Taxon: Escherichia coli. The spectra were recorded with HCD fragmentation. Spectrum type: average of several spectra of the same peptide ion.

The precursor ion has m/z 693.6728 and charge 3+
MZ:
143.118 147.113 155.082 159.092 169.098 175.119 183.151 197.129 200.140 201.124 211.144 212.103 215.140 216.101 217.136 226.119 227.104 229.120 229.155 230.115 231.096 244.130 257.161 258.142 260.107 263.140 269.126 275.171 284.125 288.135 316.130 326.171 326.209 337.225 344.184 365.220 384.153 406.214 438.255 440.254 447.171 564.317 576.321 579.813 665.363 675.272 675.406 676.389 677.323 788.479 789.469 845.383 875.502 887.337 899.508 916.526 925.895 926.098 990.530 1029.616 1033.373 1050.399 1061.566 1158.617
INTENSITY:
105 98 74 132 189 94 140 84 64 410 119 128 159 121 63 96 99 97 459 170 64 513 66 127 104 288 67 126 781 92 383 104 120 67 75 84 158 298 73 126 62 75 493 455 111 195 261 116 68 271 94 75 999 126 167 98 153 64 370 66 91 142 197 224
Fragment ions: 147.11: y(1); 159.09: immonium W; 257.16: y(2)-H2O; 258.14: y(2)-NH3; 269.13: internal PGN; 275.17: y(2); 288.14: a(2); 316.13: b(2); 384.15: internal PGND; 406.21: y(3); 447.17: b(3); 576.32: y(5); 788.48: y(7); 789.47: y(7)+i; 887.34: b(8); 899.51: y(8)-NH3; 916.53: y(8); 1029.62: y(9); 1033.37: b(9)-NH3; 1050.40: b(9)
ID: WEMPGNDGYLQLVGIMQK
ID confidence: 99%
Elemental formula: C93H143N23O27S2 | Matched intensity: 27% | Residues the ladder does not order: W1-E2, P4-G8, L12-V13, G14-I15